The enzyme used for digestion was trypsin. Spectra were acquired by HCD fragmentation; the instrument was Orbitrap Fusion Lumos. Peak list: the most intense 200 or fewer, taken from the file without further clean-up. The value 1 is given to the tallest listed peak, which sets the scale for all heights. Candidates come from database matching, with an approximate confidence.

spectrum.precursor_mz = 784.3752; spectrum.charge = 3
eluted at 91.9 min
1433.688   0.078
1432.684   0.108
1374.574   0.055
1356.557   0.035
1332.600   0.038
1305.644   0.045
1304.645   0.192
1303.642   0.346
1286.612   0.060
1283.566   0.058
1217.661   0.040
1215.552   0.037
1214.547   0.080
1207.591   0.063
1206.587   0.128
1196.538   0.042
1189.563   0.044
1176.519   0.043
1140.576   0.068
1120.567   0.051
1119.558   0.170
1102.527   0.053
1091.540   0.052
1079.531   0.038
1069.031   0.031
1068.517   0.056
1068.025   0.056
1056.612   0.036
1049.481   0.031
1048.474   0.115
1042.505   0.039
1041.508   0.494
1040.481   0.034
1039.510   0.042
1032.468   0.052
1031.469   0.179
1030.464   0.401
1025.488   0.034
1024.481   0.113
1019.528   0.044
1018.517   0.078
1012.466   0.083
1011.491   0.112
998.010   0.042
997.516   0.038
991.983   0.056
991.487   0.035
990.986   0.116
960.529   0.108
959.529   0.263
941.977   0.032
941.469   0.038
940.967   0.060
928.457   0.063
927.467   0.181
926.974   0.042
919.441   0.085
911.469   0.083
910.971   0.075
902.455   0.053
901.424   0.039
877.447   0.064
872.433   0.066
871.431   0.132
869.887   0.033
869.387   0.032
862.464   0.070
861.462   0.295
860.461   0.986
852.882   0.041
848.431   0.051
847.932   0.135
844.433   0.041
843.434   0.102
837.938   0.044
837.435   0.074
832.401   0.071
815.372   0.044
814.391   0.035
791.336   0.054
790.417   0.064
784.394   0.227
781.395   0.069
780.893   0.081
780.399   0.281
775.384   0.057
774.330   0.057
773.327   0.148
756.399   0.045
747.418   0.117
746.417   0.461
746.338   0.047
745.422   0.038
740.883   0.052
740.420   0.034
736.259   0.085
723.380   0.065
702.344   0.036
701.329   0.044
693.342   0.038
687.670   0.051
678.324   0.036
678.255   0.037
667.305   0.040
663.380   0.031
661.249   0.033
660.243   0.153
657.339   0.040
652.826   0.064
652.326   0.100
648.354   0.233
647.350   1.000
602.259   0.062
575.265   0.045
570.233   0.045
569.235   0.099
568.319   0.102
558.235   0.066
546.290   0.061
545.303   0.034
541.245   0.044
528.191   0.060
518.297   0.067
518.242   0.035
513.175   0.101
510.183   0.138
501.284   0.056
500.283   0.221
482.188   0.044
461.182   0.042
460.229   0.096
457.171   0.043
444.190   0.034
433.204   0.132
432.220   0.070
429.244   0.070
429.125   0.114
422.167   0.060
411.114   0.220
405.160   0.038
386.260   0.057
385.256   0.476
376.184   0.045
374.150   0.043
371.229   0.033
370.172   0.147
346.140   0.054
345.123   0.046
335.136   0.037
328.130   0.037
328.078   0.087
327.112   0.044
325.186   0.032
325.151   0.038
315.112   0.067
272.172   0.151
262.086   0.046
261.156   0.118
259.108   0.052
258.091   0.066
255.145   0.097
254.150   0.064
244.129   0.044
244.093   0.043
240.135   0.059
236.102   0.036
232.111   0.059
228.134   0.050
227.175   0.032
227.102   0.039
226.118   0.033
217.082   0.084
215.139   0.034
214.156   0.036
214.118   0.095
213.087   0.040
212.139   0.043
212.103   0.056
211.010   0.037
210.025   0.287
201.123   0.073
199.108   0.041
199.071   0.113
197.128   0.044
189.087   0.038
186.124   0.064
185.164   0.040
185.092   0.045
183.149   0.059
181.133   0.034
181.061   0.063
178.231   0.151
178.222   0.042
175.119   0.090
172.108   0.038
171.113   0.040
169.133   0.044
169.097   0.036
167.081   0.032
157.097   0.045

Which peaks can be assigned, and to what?
157.10 is internal PS-CO; 167.08 is internal PS-H2O; 175.12 is y1; 185.09 is internal PS; 186.12 is internal VN-CO; 189.09 is a2; 199.07 is b2-H2O; 199.11 is internal EP-CO; 214.12 is internal VN; 217.08 is b2; 227.10 is internal EP; 255.15 is y2-NH3; 258.09 is internal PC[Carbamidomethyl]; 272.17 is y2; 315.11 is internal GPC[Carbamidomethyl]; 327.11 is internal PSC[Carbamidomethyl]-H2O; 345.12 is internal PSC[Carbamidomethyl]; 371.23 is internal LKE; 374.15 is internal C[Carbamidomethyl]VN; 376.18 is internal FDL; 385.26 is y3; 386.26 is y3 isotope; 405.16 is internal PC[Carbamidomethyl]F; 444.19 is internal PSC[Carbamidomethyl]V; 461.18 is internal SC[Carbamidomethyl]VN; 500.28 is y4; 501.28 is y4 isotope; 513.18 is b5-H2O; 518.24 is internal PC[Carbamidomethyl]FL; 518.30 is internal FLKE; 558.24 is internal PSC[Carbamidomethyl]VN; 647.35 is y5; 648.35 is y5 isotope; 652.33 is y11 2+; 652.83 is y11 2+ isotope; 660.24 is b6-H2O; 661.25 is b6-H2O isotope; 678.26 is b6; 693.34 is y17 3+; 746.34 is b13 2+; 746.42 is y6; 747.42 is y6 isotope; 773.33 is b7-H2O; 774.33 is b7-H2O isotope; 775.38 is internal PC[Carbamidomethyl]FLKE; 791.34 is b7; 837.44 is y14 2+; 837.94 is y14 2+ isotope; 843.43 is y7-NH3; 844.43 is y7-NH3 isotope; 852.88 is b15 2+; 860.46 is y7; 861.46 is y7 isotope; 862.46 is y7 2nd isotope; 901.42 is b8-H2O; 902.46 is y15-NH3 2+; 910.97 is y15 2+; 911.47 is y15 2+ isotope; 919.44 is b8; 959.53 is y8; 960.53 is y8 isotope; 990.99 is y16 2+; 991.49 is y16 2+ isotope; 991.98 is y16 2+ 2nd isotope; 1030.46 is b9-H2O; 1031.47 is b9-H2O isotope; 1032.47 is b9-H2O 2nd isotope; 1039.51 is y17 2+; 1040.48 is b18 2+; 1048.47 is b9; 1049.48 is b9 isotope; 1068.03 is y18 2+; 1102.53 is y9-NH3; 1119.56 is y9; 1120.57 is y9 isotope; 1189.56 is y10-NH3; 1206.59 is y10; 1207.59 is y10 isotope; 1214.55 is b11-H2O; 1215.55 is b11-H2O isotope; 1286.61 is y11-NH3; 1303.64 is y11; 1304.65 is y11 isotope; 1305.64 is y11 2nd isotope; 1374.57 is b12-H2O; 1432.68 is y12; 1433.69 is y12 isotope

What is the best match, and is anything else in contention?
#1 ESGPC[Carbamidomethyl]FLKEPSC[Carbamidomethyl]VNVFDLPR: near certain